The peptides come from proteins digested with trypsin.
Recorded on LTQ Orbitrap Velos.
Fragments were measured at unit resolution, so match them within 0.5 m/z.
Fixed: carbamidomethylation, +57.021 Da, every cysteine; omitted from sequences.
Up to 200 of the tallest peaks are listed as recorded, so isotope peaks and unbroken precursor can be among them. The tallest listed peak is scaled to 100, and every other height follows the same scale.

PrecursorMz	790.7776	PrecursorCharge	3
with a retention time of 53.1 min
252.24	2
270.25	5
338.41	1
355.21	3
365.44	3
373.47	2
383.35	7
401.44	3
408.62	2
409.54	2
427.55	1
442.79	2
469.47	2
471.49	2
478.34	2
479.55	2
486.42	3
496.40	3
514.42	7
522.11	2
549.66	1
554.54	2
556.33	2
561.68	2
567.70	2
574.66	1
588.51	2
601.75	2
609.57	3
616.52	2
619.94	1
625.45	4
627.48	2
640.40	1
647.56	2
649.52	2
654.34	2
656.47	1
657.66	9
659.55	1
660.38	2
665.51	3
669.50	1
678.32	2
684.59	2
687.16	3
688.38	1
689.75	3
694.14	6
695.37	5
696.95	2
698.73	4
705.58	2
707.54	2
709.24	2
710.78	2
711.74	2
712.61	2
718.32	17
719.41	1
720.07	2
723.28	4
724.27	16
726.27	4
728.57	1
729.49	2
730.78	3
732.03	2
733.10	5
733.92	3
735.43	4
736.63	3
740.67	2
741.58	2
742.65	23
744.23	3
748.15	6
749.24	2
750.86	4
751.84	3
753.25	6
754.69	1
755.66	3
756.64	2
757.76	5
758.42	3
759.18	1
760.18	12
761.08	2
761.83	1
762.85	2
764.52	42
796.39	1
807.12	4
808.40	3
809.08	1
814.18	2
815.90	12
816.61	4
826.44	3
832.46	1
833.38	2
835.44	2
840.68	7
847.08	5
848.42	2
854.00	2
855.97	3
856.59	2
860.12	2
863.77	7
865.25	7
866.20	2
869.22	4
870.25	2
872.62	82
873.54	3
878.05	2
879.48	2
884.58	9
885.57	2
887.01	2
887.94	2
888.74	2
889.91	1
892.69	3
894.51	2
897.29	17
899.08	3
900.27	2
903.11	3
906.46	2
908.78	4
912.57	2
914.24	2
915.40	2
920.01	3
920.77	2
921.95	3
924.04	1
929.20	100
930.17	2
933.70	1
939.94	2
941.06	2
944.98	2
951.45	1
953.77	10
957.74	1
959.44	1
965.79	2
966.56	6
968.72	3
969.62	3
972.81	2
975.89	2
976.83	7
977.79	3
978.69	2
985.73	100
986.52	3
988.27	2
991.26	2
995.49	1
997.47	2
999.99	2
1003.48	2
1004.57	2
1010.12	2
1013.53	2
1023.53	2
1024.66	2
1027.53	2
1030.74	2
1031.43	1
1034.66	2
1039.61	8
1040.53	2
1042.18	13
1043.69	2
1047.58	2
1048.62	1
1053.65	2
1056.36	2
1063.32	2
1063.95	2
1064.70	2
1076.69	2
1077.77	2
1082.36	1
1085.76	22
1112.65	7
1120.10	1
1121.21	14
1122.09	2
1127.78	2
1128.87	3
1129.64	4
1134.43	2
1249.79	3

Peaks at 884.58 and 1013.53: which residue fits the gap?
The step is 128.95; glutamate (E) has residue mass 129.04 and matches it.

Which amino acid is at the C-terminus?
The residue is lysine (K).

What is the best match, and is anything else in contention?
LSSLIIIM[Oxidation]PHHVEPLERLEK (0.99)

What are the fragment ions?
b5 (514.42) | y16³⁺ (657.66) | y18-H2O³⁺ (718.32) | y18³⁺ (724.27) | y12²⁺ (742.65) | y13²⁺ (815.90) | y14²⁺ (872.62) | y7 (884.58) | y7 iso1 (885.57) | y15²⁺ (929.20) | y16²⁺ (985.73) | y8 (1013.53) | y17²⁺ (1042.18) | y18²⁺ (1085.76) | y10 (1249.79)

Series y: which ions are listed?
y7, y8, y10, y12, y13, y14, y15, y16, y17 and y18.

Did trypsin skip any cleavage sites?
The count is 1, after R17.

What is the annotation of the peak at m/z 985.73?
m/z 985.73 is assigned as y16²⁺, that is, the last 16 residues (IIIMPHHVEPLERLEK), charge 2+.